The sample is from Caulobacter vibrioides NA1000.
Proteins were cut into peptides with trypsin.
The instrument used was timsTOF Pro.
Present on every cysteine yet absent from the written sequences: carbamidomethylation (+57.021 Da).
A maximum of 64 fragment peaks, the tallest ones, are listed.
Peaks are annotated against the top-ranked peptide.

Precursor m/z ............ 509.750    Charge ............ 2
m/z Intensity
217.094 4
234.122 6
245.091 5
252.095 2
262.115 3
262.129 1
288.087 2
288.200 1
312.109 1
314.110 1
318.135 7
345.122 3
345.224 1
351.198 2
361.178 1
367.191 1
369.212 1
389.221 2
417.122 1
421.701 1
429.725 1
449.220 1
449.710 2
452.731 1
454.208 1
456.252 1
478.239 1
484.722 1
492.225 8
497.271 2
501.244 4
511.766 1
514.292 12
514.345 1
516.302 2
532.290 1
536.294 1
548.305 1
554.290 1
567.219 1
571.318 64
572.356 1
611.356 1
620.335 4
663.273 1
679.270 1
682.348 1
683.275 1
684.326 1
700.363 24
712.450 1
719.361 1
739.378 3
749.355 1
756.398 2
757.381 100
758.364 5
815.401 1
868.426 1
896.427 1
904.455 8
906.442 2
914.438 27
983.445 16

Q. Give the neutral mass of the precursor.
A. Taking the proton mass 1.00728 off the m/z and then multiplying by 2 gives 1017.485 Da.

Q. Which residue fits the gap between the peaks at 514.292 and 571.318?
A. Gap: 57.026 | Match: glycine (G) | Residue mass: 57.021

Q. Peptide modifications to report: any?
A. Yes, the peptide carries deamidation on Q8.

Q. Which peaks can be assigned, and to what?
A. y4 = 514.292, y5 = 571.318, y6 = 700.363, y7 = 757.381, y8 = 904.455, y8++ = 452.731, b2 = 262.115, y4-NH3 = 497.271, y5-NH3 = 554.290, y6-H2O = 682.348, y7-H2O = 739.378, b2-NH3 = 245.091, a2 = 234.122, p-NH3++ = 501.244

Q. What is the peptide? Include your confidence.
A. NFGEGPIQ[Deamidated]R 95%

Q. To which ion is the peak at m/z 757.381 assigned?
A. m/z 757.381 represents y7, namely the last 7 residues (GEGPIQR), charge 1+.

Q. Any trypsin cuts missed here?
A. There are none.